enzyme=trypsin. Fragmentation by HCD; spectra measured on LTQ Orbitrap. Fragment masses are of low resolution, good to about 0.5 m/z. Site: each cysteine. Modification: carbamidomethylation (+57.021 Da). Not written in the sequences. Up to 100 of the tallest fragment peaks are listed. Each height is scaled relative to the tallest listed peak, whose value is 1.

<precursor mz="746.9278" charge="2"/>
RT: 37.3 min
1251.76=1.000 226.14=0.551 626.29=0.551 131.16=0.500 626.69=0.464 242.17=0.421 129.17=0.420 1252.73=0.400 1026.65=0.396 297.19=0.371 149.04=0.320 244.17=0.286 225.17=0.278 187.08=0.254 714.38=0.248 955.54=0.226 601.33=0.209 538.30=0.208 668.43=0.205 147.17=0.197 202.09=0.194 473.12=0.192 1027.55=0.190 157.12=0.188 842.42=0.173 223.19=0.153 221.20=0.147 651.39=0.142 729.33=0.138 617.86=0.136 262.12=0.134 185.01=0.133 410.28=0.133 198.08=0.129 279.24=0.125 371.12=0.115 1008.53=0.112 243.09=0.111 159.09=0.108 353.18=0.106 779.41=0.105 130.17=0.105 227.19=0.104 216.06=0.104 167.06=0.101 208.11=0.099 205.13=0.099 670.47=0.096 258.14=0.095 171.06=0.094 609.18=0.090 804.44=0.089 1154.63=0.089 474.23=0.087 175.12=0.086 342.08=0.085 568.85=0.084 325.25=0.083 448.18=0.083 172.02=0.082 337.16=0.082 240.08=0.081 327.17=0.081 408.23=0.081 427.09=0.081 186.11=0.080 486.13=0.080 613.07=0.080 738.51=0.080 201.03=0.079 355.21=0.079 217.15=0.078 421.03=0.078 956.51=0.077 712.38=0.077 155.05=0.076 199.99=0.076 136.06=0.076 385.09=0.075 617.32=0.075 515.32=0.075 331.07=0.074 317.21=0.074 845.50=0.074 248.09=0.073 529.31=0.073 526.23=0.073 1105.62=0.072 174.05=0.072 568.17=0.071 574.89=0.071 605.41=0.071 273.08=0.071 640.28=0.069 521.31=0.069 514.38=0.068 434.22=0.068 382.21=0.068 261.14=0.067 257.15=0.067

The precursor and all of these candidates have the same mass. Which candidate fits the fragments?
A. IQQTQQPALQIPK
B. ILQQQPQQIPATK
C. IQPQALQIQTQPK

Candidate C: IQPQALQIQTQPK. Per candidate, the matched b and y ions number 7 for A, 5 for B and 15 for C.

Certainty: 99%
Ion assignments: 147.17 is y1, 244.17 is y2, 601.33 is y5, 714.38 is y6, 842.42 is y7, 955.54 is y8, 1026.65 is y9, 1154.63 is y10, 1251.76 is y11, 626.29 is y11^2, 242.17 is b2, 538.30 is b5, 651.39 is b6, 779.41 is b7, 129.17 is y1-18, 226.14 is y2-18, 355.21 is y3-17, 617.32 is y11-18^2, 225.17 is b2-17, 521.31 is b5-17, 956.51 is y8+i, 1027.55 is y9+i, 1252.73 is y11+i